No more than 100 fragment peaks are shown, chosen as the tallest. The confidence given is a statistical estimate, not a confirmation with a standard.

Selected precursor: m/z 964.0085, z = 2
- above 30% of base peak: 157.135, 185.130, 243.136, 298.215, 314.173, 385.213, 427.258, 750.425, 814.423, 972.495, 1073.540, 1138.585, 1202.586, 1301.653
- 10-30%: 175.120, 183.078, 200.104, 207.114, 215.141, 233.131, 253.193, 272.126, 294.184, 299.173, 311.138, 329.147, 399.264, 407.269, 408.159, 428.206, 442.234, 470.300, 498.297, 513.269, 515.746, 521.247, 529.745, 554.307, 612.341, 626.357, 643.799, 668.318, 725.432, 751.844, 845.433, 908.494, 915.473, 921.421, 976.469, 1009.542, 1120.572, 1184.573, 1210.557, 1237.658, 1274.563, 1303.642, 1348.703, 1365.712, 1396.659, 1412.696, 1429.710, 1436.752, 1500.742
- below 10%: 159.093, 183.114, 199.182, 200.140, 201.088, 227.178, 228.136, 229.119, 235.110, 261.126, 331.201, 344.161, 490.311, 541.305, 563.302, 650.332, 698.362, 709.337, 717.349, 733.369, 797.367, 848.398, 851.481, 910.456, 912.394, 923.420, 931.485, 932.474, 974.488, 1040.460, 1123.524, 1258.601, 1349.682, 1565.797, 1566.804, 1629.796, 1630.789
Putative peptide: AIIEAQVETGTPYM[Oxidation]LFK
Assignment confidence: fairly confident
Formula: C88H139N19O27S
Calculated monoisotopic mass: 1925.9809 Da
Error: +11.2 ppm
Source protein: Ribonucleoside-diphosphate reductase (101741714, A0A8R2ALM6)
Position in protein: 399-415
Species: Bombyx mori
Explained peaks:
294.184	y2
407.269	y3
554.307	y4
814.423	y6
915.473	y7
972.495	y8
1073.540	y9
1202.586	y10
1301.653	y11
1429.710	y12
1500.742	y13
1629.796	y14
185.130	b2
298.215	b3
427.258	b4
498.297	b5
626.357	b6
725.432	b7
750.425	y6-CH4SO
908.494	y8-CH4SO
1009.542	y9-CH4SO
1138.585	y10-CH4SO
1184.573	y10-H2O
1237.658	y11-CH4SO
1365.712	y12-CH4SO
1412.696	y12-NH3
1436.752	y13-CH4SO
1565.797	y14-CH4SO
157.135	a2
399.264	a4
470.300	a5
299.173	internal-AQV
311.138	internal-EAQ-H2O
314.173	internal-IEA
329.147	internal-EAQ
408.159	internal-PYM[Oxidation]
442.234	internal-IEAQ
521.247	internal-PYM[Oxidation]L
668.318	internal-PYM[Oxidation]LF
1566.804	y14-CH4SO+i
1630.789	y14+i

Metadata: Organism of origin: Bombyx mori. Recorded for this sample: material: whole animal; time: egg, freshly laid (white); stage: egg. Digestion enzyme: trypsin. Fragment spectra were generated by HCD and measured on Orbitrap Exploris 480.